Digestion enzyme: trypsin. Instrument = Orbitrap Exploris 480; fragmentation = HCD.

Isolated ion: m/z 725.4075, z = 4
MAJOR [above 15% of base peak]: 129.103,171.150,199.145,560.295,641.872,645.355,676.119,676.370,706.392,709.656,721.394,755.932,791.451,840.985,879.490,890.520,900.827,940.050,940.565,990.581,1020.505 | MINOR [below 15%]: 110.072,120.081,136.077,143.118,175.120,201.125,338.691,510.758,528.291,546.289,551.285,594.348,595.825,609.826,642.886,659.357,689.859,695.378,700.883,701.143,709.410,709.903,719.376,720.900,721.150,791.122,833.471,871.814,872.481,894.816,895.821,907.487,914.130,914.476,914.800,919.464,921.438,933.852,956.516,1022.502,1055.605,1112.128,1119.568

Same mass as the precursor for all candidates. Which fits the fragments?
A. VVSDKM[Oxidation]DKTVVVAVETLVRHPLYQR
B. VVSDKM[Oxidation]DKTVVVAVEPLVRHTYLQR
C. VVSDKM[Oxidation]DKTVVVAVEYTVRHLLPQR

Option A: VVSDKM[Oxidation]DKTVVVAVETLVRHPLYQR. Looking at matched b and y ions, we get 24 for A, 22 for B and 22 for C.

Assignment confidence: confident
Explained peaks:
mz,ion
110.072,imm(H)
136.077,imm(Y)
171.150,a2
175.120,y1
199.145,b2
201.125,TV internal
338.691,y5++
510.758,b9++
551.285,b10-H2O++
560.295,b10++
609.826,b11++
641.872,y10++
659.357,b12++
676.370,y5
706.392,y11++
709.410,p-CH4SO++++
709.656,p-CH4SO++++ iso1
709.903,p-CH4SO++++ iso2
720.900,p-H2O++++
721.150,p-NH3++++
755.932,y12++
791.451,y13++
833.471,y21+++
840.985,y14++
871.814,y22+++
890.520,y15++
900.827,y23+++
907.487,b17-NH3++
919.464,b8
933.852,y24+++
940.050,y16++
956.516,b18-H2O++
990.581,y17++
1020.505,b9
1112.128,b20++
1119.568,b10